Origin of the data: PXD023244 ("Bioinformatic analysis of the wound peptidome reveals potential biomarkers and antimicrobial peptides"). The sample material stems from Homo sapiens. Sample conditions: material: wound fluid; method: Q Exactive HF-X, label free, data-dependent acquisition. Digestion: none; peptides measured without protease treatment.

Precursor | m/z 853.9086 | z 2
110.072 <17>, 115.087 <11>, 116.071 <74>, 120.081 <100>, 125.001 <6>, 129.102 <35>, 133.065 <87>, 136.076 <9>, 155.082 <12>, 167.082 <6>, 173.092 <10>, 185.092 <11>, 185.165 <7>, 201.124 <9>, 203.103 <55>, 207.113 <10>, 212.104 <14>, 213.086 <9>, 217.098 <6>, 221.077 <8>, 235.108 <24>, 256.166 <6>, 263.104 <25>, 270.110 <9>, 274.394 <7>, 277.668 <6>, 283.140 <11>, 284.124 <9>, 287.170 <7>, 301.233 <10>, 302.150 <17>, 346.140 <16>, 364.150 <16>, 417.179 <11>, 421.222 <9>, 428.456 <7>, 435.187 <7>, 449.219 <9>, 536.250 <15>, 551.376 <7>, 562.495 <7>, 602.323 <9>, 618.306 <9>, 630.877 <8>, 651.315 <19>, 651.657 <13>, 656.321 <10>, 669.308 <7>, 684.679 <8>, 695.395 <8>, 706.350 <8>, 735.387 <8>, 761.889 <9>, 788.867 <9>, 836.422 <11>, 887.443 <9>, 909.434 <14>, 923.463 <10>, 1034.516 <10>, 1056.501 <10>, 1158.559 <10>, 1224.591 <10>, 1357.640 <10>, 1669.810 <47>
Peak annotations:
y1: 116.071
imm F: 120.081
int. PG: 155.082
int. TA: 173.092
y2-H2O: 185.092
y2: 203.103
a2: 235.108
b2: 263.104
int. TGK: 287.170
int. FPG: 302.150
b3-H2O: 346.140
b3: 364.150
b4-H2O: 417.179
b4: 435.187
int. FPGF: 449.219
y5-H2O: 536.250
y6: 651.315
b9: 909.434
b10: 1056.501
b13: 1357.640
Ranking:
1. FDTASTGKTFPGFFSP (prob. 0.99)
Error: +2.3 ppm
Intensity explained: 46%
Cleavages seen: 8 of 15
Source protein: Fibrinogen alpha chain (FGA, P02671)
Location: 520-535
Organism: Homo sapiens
Measured neutral mass: 1705.803 Da